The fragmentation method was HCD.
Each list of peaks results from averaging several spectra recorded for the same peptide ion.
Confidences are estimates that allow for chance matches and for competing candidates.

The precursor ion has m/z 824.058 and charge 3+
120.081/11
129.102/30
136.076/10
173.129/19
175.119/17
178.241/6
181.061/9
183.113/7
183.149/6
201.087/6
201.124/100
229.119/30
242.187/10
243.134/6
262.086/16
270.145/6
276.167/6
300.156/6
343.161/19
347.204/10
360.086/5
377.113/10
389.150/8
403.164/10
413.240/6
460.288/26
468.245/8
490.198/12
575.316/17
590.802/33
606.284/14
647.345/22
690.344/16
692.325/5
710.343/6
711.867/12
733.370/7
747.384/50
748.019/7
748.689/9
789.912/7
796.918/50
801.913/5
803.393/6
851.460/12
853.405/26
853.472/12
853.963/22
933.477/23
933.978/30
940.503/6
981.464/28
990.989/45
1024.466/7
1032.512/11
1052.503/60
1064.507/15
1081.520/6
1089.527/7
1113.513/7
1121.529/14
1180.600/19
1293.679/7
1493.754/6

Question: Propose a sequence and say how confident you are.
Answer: DLNM[Oxidation]DC[Carbamidomethyl]IVAEIKAQYDDIATR - confident, 99%

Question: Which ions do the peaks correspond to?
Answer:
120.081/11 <?>
129.102/30 <?>
136.076/10 <Y immonium>
173.129/19 <?>
175.119/17 <y(1)>
178.241/6 <?>
181.061/9 <?>
183.113/7 <?>
183.149/6 <?>
201.087/6 <internal AE>
201.124/100 <a(2)>
229.119/30 <b(2)>
242.187/10 <internal IK>
243.134/6 <internal EI>
262.086/16 <internal NM[Oxidation]>
270.145/6 <?>
276.167/6 <y(2)>
300.156/6 <internal VAE>
343.161/19 <b(3)>
347.204/10 <y(3)>
360.086/5 <?>
377.113/10 <internal NM[Oxidation]D>
389.150/8 <internal DC[Carbamidomethyl]I>
403.164/10 <?>
413.240/6 <internal IVAE>
460.288/26 <y(4)>
468.245/8 <?>
490.198/12 <b(4)>
575.316/17 <y(5)>
590.802/33 <y(10)++>
606.284/14 <?>
647.345/22 <y(11)++>
690.344/16 <y(6)>
692.325/5 <?>
710.343/6 <?>
711.867/12 <y(12)++>
733.370/7 <?>
747.384/50 <y(13)++>
748.019/7 <y(19)+++>
748.689/9 <?>
789.912/7 <?>
796.918/50 <y(14)++>
801.913/5 <?>
803.393/6 <?>
851.460/12 <?>
853.405/26 <y(7)>
853.472/12 <?>
853.963/22 <?>
933.477/23 <y(16)++>
933.978/30 <y(16)++ M+1>
940.503/6 <?>
981.464/28 <y(8)>
990.989/45 <y(17)++>
1024.466/7 <?>
1032.512/11 <y(18)-CH4SO++>
1052.503/60 <y(9)>
1064.507/15 <y(18)++>
1081.520/6 <?>
1089.527/7 <y(19)-CH4SO++>
1113.513/7 <?>
1121.529/14 <y(19)++>
1180.600/19 <y(10)>
1293.679/7 <y(11)>
1493.754/6 <y(13)>